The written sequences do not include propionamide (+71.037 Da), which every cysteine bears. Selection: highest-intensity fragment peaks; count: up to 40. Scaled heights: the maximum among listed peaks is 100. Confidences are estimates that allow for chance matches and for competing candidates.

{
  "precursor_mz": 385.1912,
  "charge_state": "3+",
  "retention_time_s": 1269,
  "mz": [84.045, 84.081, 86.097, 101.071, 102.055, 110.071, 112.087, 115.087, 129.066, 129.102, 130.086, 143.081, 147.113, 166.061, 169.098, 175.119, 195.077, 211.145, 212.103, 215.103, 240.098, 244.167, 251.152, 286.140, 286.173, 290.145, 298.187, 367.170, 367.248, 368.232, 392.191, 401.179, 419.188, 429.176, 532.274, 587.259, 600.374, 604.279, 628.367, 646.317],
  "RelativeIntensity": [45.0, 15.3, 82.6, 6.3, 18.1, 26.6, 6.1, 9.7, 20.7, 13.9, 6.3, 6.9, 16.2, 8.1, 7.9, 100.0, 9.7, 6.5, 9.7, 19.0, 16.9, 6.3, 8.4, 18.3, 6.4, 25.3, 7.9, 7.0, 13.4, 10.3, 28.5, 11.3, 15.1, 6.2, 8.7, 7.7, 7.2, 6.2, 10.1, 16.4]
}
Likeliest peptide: EQIHNLEDR
ID confidence: confident
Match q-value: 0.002 | From protein: Golgin A4 (GOLGA4, A0A3Q1N365) | Residues: 2180-2188 | Order taken from the database: E1-I3
Interpreted peaks: 84.05 = immonium E-18; 86.10 = immonium L/I; 101.07 = immonium Q; 102.06 = a1; 110.07 = immonium H; 112.09 = immonium R-17; 175.12 = y1; 240.10 = b2-18; 251.15 = IH internal; 290.15 = y2; 392.19 = y6^2; 401.18 = y3-18; 419.19 = y3; 532.27 = y4; 604.28 = b5-18; 646.32 = y5

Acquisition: This sample is of Bos taurus origin. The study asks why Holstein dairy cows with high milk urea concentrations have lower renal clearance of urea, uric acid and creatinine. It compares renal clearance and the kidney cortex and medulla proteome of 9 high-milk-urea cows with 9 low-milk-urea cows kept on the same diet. Recorded for this sample: strain: German Holstein; material: kidney cortex and medulla; medium: total mixed ration, 15% crude protein. Cleaved with trypsin. The experiment used Q Exactive HF as its mass spectrometer.